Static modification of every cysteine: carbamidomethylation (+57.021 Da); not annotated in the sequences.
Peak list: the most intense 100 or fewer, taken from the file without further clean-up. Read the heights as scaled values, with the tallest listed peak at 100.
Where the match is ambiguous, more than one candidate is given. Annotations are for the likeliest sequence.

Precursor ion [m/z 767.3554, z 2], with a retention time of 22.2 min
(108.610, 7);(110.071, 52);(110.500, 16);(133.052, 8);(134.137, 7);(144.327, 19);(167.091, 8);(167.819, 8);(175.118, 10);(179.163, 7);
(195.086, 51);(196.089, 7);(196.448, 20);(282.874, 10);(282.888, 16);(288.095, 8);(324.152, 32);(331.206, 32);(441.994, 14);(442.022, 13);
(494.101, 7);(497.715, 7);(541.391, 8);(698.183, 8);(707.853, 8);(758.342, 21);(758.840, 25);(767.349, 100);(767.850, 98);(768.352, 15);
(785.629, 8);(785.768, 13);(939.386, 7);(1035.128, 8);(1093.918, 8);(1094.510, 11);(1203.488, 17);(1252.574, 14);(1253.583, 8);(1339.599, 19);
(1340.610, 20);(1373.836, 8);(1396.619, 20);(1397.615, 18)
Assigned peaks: 175.118 is y1 +R; 331.206 is y3 +GV; 1094.510 is y9; 1252.574 is y11 +SA; 1339.599 is y12 +S; 1396.619 is y13 +G; 195.086 is b2 +HG; 1203.488 is b11; 167.091 is a2; 758.342 is p-18^2; 758.840 is p-17^2; 767.349 is p^2; 110.071 is imm(H); 196.089 is b2 isotope; 767.850 is p^2 isotope; 768.352 is p^2 2nd isotope; 1253.583 is y11 isotope; 1340.610 is y12 isotope; 1397.615 is y13 isotope
Matches:
#1 HGSSAQQTYQDGVR, 90%
Elemental formula: C62H96N22O24
Monoisotopic mass: 1532.6968 Da
Precursor error: -0.3 ppm
Explained intensity: 66%
Cleavages seen: 6 of 13
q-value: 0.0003
From protein: Junction plakoglobin a (JUP, A0A671TTF4)
Position in protein: 528-541
Residues whose order the peaks leave open: S4-A5, Q6-D11, G12-V13

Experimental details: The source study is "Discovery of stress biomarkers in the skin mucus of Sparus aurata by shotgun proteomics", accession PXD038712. Sample origin: Sparus aurata. For digestion, trypsin was used. Acquisition was done on Q Exactive.